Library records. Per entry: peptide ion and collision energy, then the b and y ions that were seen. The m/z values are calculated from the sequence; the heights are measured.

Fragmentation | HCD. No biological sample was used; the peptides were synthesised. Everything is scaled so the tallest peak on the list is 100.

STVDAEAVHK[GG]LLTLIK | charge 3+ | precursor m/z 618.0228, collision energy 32
147.113	18	y1
189.087	36	b2
260.197	15	y2
373.281	4	y3
474.329	8	y4
540.350	10	y8++
589.885	4	y9++
625.403	16	y10++
689.924	16	y11++
700.497	8	y6
725.443	42	y12++
782.956	100	y13++
832.491	75	y14++
942.635	7	y7
1079.693	15	y8

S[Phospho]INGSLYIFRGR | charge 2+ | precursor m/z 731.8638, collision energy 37
175.119	21	y1
232.140	18	y2
388.242	5	y3
406.232	10	y6++
462.774	9	y7++
506.290	8	y8++
534.801	20	y9++
535.310	23	y4
591.823	42	y10++
648.365	100	y11++
811.457	16	y6
924.541	7	y7
1011.573	6	y8
1068.595	11	y9
1182.638	7	y10

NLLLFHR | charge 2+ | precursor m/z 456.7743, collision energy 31
175.119	19	y1
228.134	31	b2
286.669	3	y4++
312.178	10	y2
341.218	20	b3
343.211	7	y5++
399.753	4	y6++
459.246	38	y3
572.330	72	y4
685.414	100	y5
798.498	3	y6

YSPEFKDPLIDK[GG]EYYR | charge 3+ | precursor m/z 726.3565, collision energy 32
175.119	17	y1
251.103	24	b2
338.182	13	y2
436.717	11	y5++
494.230	10	y6++
501.246	28	y3
550.772	14	y7++
630.288	49	y4
655.841	37	y9++
777.402	14	y11++
850.936	22	y12++
867.388	14	b7
872.426	48	y5
915.457	12	y13++
963.983	39	y14++
987.453	100	y6
1007.499	8	y15++
1077.525	6	b9
1100.537	48	y7
1213.621	8	y8
1310.674	66	y9
1425.701	25	y10

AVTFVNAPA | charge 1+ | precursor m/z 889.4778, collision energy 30
171.113	21	b2
187.108	100	y2
258.145	29	y3
272.160	54	b3
419.229	65	b4
703.377	84	b7

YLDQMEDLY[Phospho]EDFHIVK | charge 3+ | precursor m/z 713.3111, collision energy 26
147.113	9	y1
246.181	4	y2
277.155	23	b2
392.182	5	b3
565.750	3	y8++
622.292	5	y9++
679.805	4	y10++
744.326	12	y11++
758.420	4	y6
809.847	25	y12++
873.876	7	y13++
887.462	5	y7
931.389	100	y14++
987.931	21	y15++
1130.492	12	y8
1243.576	4	y9
1358.603	9	y10

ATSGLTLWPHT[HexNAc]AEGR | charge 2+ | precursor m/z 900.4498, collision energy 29
232.140	8	y2
430.230	6	b5
531.277	8	b6
644.361	6	b7
830.441	15	b8
970.459	100	y7
1156.538	40	y8
1269.622	5	y9
1370.670	6	y10

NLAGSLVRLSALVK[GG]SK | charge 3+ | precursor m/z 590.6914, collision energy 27
147.113	1	y1
228.134	17	b2
234.145	1	y2
299.171	6	b3
476.283	2	y3
558.348	2	y9++
575.351	2	y4
607.883	3	y10++
664.425	3	y11++
688.435	1	y5
707.941	5	y12++
736.451	46	y13++
759.472	1	y6
771.970	100	y14++